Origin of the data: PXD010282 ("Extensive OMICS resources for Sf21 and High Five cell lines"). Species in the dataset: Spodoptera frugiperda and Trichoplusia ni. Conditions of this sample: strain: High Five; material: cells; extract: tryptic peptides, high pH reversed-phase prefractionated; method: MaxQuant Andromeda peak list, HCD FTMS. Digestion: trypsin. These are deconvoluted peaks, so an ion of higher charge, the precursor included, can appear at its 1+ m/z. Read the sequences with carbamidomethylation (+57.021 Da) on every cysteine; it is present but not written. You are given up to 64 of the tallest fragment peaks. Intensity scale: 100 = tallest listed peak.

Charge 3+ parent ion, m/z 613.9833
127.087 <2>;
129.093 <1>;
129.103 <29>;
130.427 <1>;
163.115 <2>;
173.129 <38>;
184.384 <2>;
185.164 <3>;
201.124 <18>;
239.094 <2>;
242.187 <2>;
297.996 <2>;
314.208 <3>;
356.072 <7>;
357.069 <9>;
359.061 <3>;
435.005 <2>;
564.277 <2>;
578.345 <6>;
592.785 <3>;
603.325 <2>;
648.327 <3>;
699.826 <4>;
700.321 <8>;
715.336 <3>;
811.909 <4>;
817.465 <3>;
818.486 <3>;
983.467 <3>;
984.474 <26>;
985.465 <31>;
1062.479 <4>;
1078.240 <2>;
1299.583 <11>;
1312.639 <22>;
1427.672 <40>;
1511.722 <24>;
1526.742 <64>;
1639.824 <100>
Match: SLLVDANYRDDQFRK
Est. probability: 0.90
Mods: none | Elemental formula: C80H126N24O26 | Monoisotopic mass: 1838.9275 Da | Precursor error: +0.3 ppm | Neutral mass: 1838.928 Da
Assigned peaks:
- 129.103: y1-H2O
- 173.129: a2
- 201.124: b2
- 314.208: b3
- 564.277: y8^2
- 578.345: y4
- 811.909: y13-NH3^2
- 1312.639: y10
- 1427.672: y11
- 1526.742: y12
- 1639.824: y13